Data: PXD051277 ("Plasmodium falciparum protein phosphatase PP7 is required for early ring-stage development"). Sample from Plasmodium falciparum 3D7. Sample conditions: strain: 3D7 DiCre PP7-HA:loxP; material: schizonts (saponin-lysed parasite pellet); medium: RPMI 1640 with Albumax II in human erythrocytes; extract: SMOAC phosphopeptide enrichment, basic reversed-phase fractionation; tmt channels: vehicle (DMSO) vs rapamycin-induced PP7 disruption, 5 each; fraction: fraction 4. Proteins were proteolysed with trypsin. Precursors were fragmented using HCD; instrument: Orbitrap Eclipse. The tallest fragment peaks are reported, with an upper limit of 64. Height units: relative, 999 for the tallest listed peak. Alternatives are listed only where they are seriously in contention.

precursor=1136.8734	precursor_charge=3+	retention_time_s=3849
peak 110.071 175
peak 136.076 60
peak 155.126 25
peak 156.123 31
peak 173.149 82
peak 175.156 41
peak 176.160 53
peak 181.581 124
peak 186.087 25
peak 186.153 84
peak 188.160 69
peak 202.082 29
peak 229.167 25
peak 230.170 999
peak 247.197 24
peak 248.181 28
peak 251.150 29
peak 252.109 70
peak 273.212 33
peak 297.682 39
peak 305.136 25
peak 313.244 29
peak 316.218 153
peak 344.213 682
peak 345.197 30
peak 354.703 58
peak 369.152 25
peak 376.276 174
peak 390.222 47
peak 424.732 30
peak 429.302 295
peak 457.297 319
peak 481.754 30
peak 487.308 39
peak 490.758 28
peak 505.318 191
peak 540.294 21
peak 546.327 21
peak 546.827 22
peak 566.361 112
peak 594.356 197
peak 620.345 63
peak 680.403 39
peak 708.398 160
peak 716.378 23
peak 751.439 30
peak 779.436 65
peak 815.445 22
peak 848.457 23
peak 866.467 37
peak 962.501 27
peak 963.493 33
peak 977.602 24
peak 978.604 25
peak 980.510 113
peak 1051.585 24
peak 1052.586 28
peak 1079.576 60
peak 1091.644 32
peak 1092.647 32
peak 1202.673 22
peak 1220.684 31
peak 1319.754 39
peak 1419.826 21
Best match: (+229.16)-NIHNASNVYS(+79.97)DGS(+79.97)NQVVENK(+229.16)DEK(+229.16)
Match probability: 0.60
Runners-up: (+229.16)-NIHNASNVY(+79.97)S(+79.97)DGSNQVVENK(+229.16)DEK(+229.16) (0.25); (+229.16)-NIHNASNVY(+79.97)SDGS(+79.97)NQVVENK(+229.16)DEK(+229.16) (0.10)
These differ only in where the modification sits.
Protein match: Serine esterase, putative (PF3D7_1116100, C6S3F2)
Organism: Plasmodium falciparum
Neutral mass: 3407.598 Da
Peak identities (first sequence): 110.071 is imm. H, 136.076 is imm. Y, 186.087 is internal NA, 202.082 is internal SN, 230.170 is intact tag, 251.150 is internal IH, 252.109 is internal HN, 297.682 is b3++, 316.218 is a1, 344.213 is b1, 354.703 is b4++, 376.276 is y1, 390.222 is b5++, 424.732 is b6-H2O++, 429.302 is a2, 457.297 is b2, 481.754 is b7-H2O++, 487.308 is y2-H2O, 490.758 is b7++, 505.318 is y2, 540.294 is b8++, 546.327 is y5++, 546.827 is y5++ isotope, 566.361 is a3, 594.356 is b3, 620.345 is y3, 680.403 is a4, 708.398 is b4, 716.378 is internal ENK(+229.16)D, 751.439 is a5, 779.436 is b5, 848.457 is b6-H2O, 866.467 is b6, 962.501 is b7-H2O, 963.493 is b7-NH3, 977.602 is y4, 978.604 is y4 isotope, 980.510 is b7, 1051.585 is a8, 1052.586 is a8 isotope, 1079.576 is b8, 1091.644 is y5, 1092.647 is y5 isotope, 1202.673 is y6-H2O, 1220.684 is y6, 1319.754 is y7